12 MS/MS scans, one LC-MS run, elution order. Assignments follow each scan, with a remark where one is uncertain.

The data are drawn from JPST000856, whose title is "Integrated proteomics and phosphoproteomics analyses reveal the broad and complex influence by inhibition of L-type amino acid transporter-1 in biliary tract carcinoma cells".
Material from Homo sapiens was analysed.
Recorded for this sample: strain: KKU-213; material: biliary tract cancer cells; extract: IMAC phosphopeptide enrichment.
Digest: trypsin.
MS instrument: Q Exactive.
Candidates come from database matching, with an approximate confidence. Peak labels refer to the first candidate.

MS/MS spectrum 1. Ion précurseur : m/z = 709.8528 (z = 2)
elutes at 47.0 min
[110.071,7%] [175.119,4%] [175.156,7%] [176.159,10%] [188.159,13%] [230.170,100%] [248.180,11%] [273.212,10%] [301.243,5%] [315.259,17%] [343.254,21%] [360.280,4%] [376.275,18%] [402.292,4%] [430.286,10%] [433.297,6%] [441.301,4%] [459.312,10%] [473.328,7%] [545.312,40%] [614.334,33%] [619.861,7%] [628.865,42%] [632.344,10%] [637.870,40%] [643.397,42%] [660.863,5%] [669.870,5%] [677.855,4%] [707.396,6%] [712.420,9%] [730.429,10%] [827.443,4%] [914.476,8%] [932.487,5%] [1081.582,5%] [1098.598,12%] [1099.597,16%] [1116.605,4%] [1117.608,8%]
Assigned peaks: 376.275 y1 +K[+229.1629]; 707.396 y4 +PSM[+15.9949]; 343.254 b1 +[+229.1629]-L; 430.286 b2 +S; 545.312 b3 +D; 459.312 y2-CH4SO; 643.397 y4-CH4SO; 614.334 b4-H3PO4; 315.259 a1; 402.292 a2; 660.863 p-H3PO4 2+; 677.855 p-CH4SO 2+; 230.170 intact tag
Candidates:
- [+229.1629]-LSDS[+79.9663]PSM[+15.9949]K[+229.1629], probability 0.85
- [+229.1629]-LSDSPS[+79.9663]M[+15.9949]K[+229.1629], probability 0.10

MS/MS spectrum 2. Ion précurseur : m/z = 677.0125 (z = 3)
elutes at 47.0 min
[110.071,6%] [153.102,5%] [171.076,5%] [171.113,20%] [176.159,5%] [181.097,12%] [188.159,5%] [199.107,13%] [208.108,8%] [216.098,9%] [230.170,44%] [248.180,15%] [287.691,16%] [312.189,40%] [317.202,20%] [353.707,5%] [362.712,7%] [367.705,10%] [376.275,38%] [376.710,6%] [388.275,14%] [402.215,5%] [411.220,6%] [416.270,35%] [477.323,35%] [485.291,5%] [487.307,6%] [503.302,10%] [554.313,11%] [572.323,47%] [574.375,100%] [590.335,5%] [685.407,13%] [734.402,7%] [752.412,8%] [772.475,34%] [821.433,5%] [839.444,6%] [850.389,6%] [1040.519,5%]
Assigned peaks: 376.275 y1 +K[+229.1629]; 477.323 y2 +T; 574.375 y3 +P; 287.691 y3 2+; 772.475 y5 +PT; 317.202 b1 +[+229.1629]-S; 416.270 b2 +V; 503.302 b3 +S; 485.291 b3-H2O; 572.323 b4-H3PO4; 850.389 b6-H2O; 388.275 a2; 171.113 internal PT-CO; 181.097 internal PT-H2O; 199.107 internal PT; 216.098 internal NT; 230.170 intact tag
Candidates:
- [+229.1629]-SVSS[+79.9663]PTSSNTPTPTK[+229.1629], probability 0.75
- [+229.1629]-SVSSPT[+79.9663]SSNTPTPTK[+229.1629], probability 0.20

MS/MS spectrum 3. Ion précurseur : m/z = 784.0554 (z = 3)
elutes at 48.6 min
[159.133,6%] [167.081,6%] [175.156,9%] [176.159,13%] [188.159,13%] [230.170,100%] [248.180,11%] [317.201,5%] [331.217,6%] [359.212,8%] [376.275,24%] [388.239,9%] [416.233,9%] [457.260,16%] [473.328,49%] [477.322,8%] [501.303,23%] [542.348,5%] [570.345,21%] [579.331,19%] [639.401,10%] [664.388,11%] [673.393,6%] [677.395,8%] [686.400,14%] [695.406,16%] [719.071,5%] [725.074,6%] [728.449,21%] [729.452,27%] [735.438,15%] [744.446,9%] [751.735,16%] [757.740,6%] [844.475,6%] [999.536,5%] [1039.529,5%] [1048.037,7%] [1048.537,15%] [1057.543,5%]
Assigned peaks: 376.275 y1 +K[+229.1629]; 473.328 y2 +P; 416.233 b2 +[+229.1629]-GE; 501.303 b5 2+ +IK[+229.1629]D; 542.348 y3-H3PO4; 639.401 y4-H3PO4; 579.331 b7-H3PO4 2+; 388.239 a2; 230.170 intact tag
Candidates:
- [+229.1629]-GEIK[+229.1629]DSS[+79.9663]PSSSPS[+79.9663]PK[+229.1629], probability 0.65
- [+229.1629]-GEIK[+229.1629]DS[+79.9663]SPSSSPS[+79.9663]PK[+229.1629], probability 0.10
- [+229.1629]-GEIK[+229.1629]DSS[+79.9663]PSS[+79.9663]SPSPK[+229.1629], probability 0.10
- none of these, probability 0.15

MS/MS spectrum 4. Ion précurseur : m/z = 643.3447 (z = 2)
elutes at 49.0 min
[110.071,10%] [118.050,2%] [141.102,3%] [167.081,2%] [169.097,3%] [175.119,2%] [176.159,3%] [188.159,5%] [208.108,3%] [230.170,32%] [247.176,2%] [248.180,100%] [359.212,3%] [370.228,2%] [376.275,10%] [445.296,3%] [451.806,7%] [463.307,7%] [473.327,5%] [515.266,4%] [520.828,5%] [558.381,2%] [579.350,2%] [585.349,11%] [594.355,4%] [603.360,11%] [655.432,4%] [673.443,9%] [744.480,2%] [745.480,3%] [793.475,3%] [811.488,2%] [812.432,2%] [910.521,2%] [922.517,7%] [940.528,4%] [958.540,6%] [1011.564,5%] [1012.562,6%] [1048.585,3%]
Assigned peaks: 376.275 y1 +K[+229.1629]; 463.307 y2 +S; 673.443 y4 +LP; 359.212 b1 +[+229.1629]-E; 445.296 y2-H2O; 655.432 y4-H2O; 515.266 b3-H3PO4; 812.432 b6-H3PO4; 594.355 p-H3PO4 2+; 230.170 intact tag
Candidates:
- [+229.1629]-ESS[+79.9663]LPSK[+229.1629], probability 0.45
- [+229.1629]-ES[+79.9663]SLPSK[+229.1629], probability 0.40

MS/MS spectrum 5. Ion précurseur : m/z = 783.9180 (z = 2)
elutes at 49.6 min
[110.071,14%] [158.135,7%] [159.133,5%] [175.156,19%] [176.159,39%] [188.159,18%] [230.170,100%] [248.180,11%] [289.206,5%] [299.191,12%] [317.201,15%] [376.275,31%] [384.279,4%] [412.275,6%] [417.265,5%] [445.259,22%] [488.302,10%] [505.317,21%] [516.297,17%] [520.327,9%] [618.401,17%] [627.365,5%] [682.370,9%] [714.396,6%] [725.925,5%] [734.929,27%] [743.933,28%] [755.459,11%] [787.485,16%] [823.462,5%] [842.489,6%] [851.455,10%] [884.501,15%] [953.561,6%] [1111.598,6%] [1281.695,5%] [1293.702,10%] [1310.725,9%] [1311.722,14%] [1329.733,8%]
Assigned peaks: 376.275 y1 +K[+229.1629]; 505.317 y2 +E; 618.401 y3 +L; 755.459 y4 +H; 842.489 y5 +S; 317.201 b1 +[+229.1629]-S; 412.275 b2-H2O; 627.365 b4-H3PO4; 714.396 b5-H3PO4; 851.455 b6-H3PO4; 289.206 a1; 734.929 p-H3PO4 2+; 110.071 imm. H; 230.170 intact tag
Candidates:
- [+229.1629]-SLT[+79.9663]NSHLEK[+229.1629], probability 0.55
- [+229.1629]-S[+79.9663]LTNSHLEK[+229.1629], probability 0.45

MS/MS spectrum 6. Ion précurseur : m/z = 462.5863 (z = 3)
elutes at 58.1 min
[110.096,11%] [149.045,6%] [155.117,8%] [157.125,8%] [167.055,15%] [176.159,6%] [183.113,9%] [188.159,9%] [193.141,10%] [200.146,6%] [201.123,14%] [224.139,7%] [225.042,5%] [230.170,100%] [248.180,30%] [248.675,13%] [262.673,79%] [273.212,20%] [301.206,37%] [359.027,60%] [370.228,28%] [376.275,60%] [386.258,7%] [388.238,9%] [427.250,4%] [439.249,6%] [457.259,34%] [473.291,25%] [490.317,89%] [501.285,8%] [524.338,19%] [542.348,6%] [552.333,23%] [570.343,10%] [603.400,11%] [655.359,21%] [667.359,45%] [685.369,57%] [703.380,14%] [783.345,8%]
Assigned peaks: 376.275 y1 +K[+229.1629]; 490.317 y2 +N; 603.400 y3 +L; 301.206 b1 +[+229.1629]-A; 388.238 b2 +S; 783.345 b5 +S[+79.9663]LD; 473.291 y2-NH3; 370.228 b2-H2O; 457.259 b3-H3PO4; 570.343 b4-H3PO4; 685.369 b5-H3PO4; 273.212 a1; 230.170 intact tag
Candidates:
- [+229.1629]-ASS[+79.9663]LDLNK[+229.1629], probability 0.95
- [+229.1629]-AS[+79.9663]SLDLNK[+229.1629], probability 0.05

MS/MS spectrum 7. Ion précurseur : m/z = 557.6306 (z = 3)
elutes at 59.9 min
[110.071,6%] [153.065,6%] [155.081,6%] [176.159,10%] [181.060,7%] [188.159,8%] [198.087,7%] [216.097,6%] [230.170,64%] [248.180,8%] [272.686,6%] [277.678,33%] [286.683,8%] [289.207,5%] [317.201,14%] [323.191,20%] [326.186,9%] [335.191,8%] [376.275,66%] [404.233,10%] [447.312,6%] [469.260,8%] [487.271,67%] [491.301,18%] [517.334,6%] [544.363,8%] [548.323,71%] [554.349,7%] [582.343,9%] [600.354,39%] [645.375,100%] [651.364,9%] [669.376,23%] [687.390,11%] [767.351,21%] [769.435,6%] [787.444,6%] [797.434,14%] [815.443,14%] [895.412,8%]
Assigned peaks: 376.275 y1 +K[+229.1629]; 491.301 y2 +D; 548.323 y3 +G; 645.375 y4 +P; 323.191 y4 2+; 317.201 b1 +[+229.1629]-S; 404.233 b2 +S; 600.354 b4-H3PO4; 687.390 b5-H3PO4; 767.351 b5-H2O; 815.443 b6-H3PO4; 895.412 b6-H2O; 289.207 a1; 155.081 internal PG; 198.087 internal SQ-H2O; 216.097 internal SQ; 230.170 intact tag
Candidates:
- [+229.1629]-SST[+79.9663]LSQLPGDK[+229.1629], probability 0.70
- [+229.1629]-SSTLS[+79.9663]QLPGDK[+229.1629], probability 0.25

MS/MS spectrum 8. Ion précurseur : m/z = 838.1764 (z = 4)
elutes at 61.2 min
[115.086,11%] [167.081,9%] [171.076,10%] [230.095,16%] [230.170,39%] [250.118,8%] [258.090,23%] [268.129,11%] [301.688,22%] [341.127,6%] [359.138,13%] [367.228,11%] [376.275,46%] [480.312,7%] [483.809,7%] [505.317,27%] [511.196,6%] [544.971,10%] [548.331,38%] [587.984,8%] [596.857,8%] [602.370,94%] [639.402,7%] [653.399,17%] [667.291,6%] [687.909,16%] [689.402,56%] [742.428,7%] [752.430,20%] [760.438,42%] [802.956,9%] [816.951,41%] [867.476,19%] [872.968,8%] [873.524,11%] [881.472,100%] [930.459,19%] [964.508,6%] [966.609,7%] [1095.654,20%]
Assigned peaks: 376.275 y1 +K[+229.1629]; 505.317 y2 +E; 602.370 y3 +P; 301.688 y3 2+; 689.402 y4 +S; 760.438 y5 +A; 873.524 y6 +I; 367.228 b1 +[+229.1629]-H; 480.312 b2 +I; 966.609 b4 +K[+229.1629]E; 483.809 b4 2+; 1095.654 b5 +E; 548.331 b5 2+; 596.857 b6 2+ +P; 653.399 b7 2+ +L; 930.459 b11 2+; 742.428 y5-H2O; 687.909 b8-H3PO4 2+; 752.430 b9-H3PO4 2+; 816.951 b10-H3PO4 2+; 881.472 b11-H3PO4 2+; 230.095 internal PC[+57.0215]-CO; 258.090 internal PC[+57.0215]; 341.127 internal PC[+57.0215]T-H2O; 359.138 internal PC[+57.0215]T; 230.170 intact tag
Candidates:
- [+229.1629]-HIK[+229.1629]EEPLS[+79.9663]EEEPC[+57.0215]TSTAIASPEK[+229.1629], probability 0.99

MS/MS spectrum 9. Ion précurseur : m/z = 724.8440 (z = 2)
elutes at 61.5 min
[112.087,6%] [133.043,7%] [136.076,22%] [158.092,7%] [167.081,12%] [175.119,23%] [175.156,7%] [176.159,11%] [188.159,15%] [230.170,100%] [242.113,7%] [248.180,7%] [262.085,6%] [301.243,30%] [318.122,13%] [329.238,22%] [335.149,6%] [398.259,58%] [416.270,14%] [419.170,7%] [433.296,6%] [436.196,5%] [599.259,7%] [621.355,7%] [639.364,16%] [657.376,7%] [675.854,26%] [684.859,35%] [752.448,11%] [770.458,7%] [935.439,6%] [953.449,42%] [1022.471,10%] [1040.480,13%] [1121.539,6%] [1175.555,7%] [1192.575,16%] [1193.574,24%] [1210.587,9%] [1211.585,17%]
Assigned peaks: 175.119 y1 +R; 335.149 y2 +C[+57.0215]; 436.196 y3 +T; 599.259 y4 +Y; 953.449 y8; 329.238 b1 +[+229.1629]-V; 158.092 y1-NH3; 318.122 y2-NH3; 419.170 y3-NH3; 935.439 y8-H2O; 1022.471 y9-H3PO4; 398.259 b2-H3PO4; 639.364 b5-H3PO4; 752.448 b6-H3PO4; 301.243 a1; 675.854 p-H3PO4 2+; 242.113 internal PGS; 262.085 internal TC[+57.0215]; 112.087 imm. R-NH3; 133.043 imm. C(cam); 136.076 imm. Y; 230.170 intact tag
Candidates:
- [+229.1629]-VS[+79.9663]PGSLYTC[+57.0215]R, probability 0.95

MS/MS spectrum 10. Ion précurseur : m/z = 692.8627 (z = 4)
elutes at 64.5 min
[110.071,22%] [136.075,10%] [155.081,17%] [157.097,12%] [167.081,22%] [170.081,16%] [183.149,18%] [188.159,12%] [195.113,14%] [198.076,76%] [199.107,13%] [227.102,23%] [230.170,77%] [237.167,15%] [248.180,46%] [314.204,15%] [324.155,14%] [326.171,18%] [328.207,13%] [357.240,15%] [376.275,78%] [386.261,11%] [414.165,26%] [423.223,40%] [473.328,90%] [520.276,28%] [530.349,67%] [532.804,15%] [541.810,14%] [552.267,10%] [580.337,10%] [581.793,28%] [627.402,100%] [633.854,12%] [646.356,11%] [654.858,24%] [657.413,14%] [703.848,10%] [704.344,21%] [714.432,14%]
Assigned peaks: 376.275 y1 +K[+229.1629]; 473.328 y2 +P; 237.167 y2 2+; 530.349 y3 +G; 627.402 y4 +P; 314.204 y4 2+; 714.432 y5 +S; 703.848 b11 2+; 328.207 b4-H3PO4 2+; 541.810 b9-H3PO4 2+; 581.793 b9-H2O 2+; 654.858 b11-H3PO4 2+; 155.081 internal GP; 195.113 internal PP; 199.107 internal PE-CO; 227.102 internal PE; 324.155 internal PEP; 326.171 internal PLD; 423.223 internal PPLD; 520.276 internal PPPLD; 552.267 internal PPLDE; 230.170 intact tag
Candidates:
- [+229.1629]-RLSS[+79.9663]VSGPSPEPPPLDESPGPK[+229.1629], probability 0.30
- [+229.1629]-RLSSVSGPS[+79.9663]PEPPPLDESPGPK[+229.1629], probability 0.30
- [+229.1629]-RLS[+79.9663]SVSGPSPEPPPLDESPGPK[+229.1629], probability 0.20
- [+229.1629]-RLSSVS[+79.9663]GPSPEPPPLDESPGPK[+229.1629], probability 0.05

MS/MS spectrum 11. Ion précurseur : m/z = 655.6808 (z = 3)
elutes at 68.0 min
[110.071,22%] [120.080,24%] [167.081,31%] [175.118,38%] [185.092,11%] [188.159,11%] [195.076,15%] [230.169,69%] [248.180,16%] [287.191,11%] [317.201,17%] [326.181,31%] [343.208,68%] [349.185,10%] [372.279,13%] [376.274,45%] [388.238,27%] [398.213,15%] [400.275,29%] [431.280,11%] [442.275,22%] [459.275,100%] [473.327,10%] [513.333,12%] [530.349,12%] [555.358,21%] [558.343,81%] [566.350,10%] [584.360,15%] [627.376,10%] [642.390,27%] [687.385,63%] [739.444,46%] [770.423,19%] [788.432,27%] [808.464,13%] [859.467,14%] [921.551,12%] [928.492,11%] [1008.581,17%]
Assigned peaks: 175.118 y1 +R; 343.208 y3 +PA; 442.275 y4 +V; 555.358 y5 +L; 642.390 y6 +S; 739.444 y7 +P; 317.201 b1 +[+229.1629]-S; 388.238 b2 +A; 459.275 b3 +A; 558.343 b4 +V; 687.385 b5 +E; 788.432 b6 +T; 859.467 b7 +A; 326.181 y3-NH3; 808.464 y8-H3PO4; 921.551 y9-H3PO4; 1008.581 y10-H3PO4; 770.423 b6-H2O; 928.492 b8-H2O; 431.280 a3; 530.349 a4; 167.081 internal PS-H2O; 185.092 internal PS; 230.169 intact tag
Candidates:
- [+229.1629]-SAAVETASLS[+79.9663]PSLVPAR, probability 0.98

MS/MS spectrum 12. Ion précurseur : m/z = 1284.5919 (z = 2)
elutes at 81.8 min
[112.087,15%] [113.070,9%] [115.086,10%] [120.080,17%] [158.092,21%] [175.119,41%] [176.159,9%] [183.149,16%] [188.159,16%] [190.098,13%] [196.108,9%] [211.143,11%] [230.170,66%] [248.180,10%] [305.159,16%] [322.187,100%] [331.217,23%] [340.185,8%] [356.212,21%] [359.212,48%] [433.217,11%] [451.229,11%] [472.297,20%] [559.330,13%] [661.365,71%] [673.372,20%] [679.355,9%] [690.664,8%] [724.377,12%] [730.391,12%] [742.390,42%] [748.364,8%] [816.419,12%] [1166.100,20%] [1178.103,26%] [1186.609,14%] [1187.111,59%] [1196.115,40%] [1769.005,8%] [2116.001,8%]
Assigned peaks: 175.119 y1 +R; 322.187 y2 +F; 451.229 y3 +E; 661.365 y5 +PL; 359.212 b1 +[+229.1629]-E; 472.297 b2 +L; 559.330 b3 +S; 673.372 b4 +N; 158.092 y1-NH3; 305.159 y2-NH3; 433.217 y3-H2O; 730.391 y6-H3PO4; 742.390 b5-H3PO4; 331.217 a1; 183.149 internal PL-CO; 211.143 internal PL; 340.185 internal PLE; 112.087 imm. R-NH3; 120.080 imm. F; 230.170 intact tag
Candidates:
- [+229.1629]-ELSNS[+79.9663]PLRENSFGS[+79.9663]PLEFR, probability 0.90
- [+229.1629]-ELSNSPLRENS[+79.9663]FGS[+79.9663]PLEFR, probability 0.05